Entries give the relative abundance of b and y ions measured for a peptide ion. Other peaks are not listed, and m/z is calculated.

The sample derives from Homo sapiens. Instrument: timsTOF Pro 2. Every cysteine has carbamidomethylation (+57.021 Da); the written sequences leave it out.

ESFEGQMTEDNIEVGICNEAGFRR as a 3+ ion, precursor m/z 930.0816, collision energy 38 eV
(303.677,19) = y(5)++
(364.150,41) = b(3)
(368.198,36) = y(6)++
(425.220,7) = y(7)++
(493.193,36) = b(4)
(505.235,54) = y(8)++
(535.310,47) = y(4)
(550.214,26) = b(5)
(561.777,26) = y(9)++
(590.288,88) = y(10)++
(606.347,9) = y(5)
(639.822,36) = y(11)++
(678.273,35) = b(6)
(704.344,81) = y(12)++
(809.313,45) = b(7)
(817.907,74) = y(14)++
(875.420,59) = y(15)++
(910.361,28) = b(8)
(939.942,31) = y(16)++
(990.466,64) = y(17)++
(1039.404,49) = b(9)
(1055.986,100) = y(18)++
(1120.015,15) = y(19)++
(1122.547,26) = y(9)
(1148.526,51) = y(20)++
(1213.047,44) = y(21)++
(1286.581,7) = y(22)++
(1381.558,16) = b(12)
(1609.669,44) = b(14)

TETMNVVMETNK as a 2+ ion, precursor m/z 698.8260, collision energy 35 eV
(231.098,33) = b(2)
(332.145,12) = b(3)
(491.246,16) = y(4)
(622.286,13) = y(5)
(676.297,100) = b(6)
(721.355,41) = y(6)
(820.423,26) = y(7)
(934.466,23) = y(8)
(1065.507,27) = y(9)
(1166.554,51) = y(10)

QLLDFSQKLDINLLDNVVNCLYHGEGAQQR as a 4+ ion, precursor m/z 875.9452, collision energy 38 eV
(355.234,10) = b(3)
(431.236,22) = y(3)
(441.712,54) = y(8)++
(523.244,42) = y(9)++
(594.817,39) = b(10)++
(617.329,22) = b(5)
(745.359,48) = y(7)
(766.357,37) = y(13)++
(882.418,39) = y(8)
(930.426,100) = y(16)++
(985.533,12) = b(17)++
(1043.510,9) = y(18)++
(1045.481,10) = y(9)
(1432.639,46) = y(12)

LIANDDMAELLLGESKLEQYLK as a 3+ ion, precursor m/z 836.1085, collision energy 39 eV
(260.197,69) = y(2)
(423.260,57) = y(3)
(527.282,33) = b(5)
(831.969,82) = y(14)++
(867.488,69) = y(15)++
(1008.572,31) = y(8)
(1048.035,46) = y(18)++
(1086.514,29) = b(10)
(1105.057,39) = y(19)++
(1140.575,100) = y(20)++
(1194.636,58) = y(10)
(1307.721,15) = y(11)
(1420.805,51) = y(12)

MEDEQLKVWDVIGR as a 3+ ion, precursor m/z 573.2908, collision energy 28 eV
(345.224,28) = y(3)
(376.117,13) = b(3)
(444.293,100) = y(4)
(486.785,42) = y(8)++
(487.237,44) = b(8)++
(543.327,10) = y(9)++
(559.320,30) = y(5)
(607.356,27) = y(10)++
(633.218,88) = b(5)
(671.878,59) = y(11)++
(729.391,54) = y(12)++
(745.399,21) = y(6)
(793.912,63) = y(13)++
(844.468,45) = y(7)
(972.562,30) = y(8)
(973.466,44) = b(8)
(1085.647,78) = y(9)
(1213.705,52) = y(10)

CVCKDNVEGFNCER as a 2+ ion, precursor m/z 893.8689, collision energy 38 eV
(420.137,17) = b(3)
(578.235,55) = y(4)
(663.259,73) = b(5)
(725.304,67) = y(5)
(777.302,17) = b(6)
(782.325,67) = y(6)
(911.368,50) = y(7)
(1005.413,33) = b(8)
(1239.506,100) = y(10)
(1367.601,31) = y(11)
(1527.631,42) = y(12)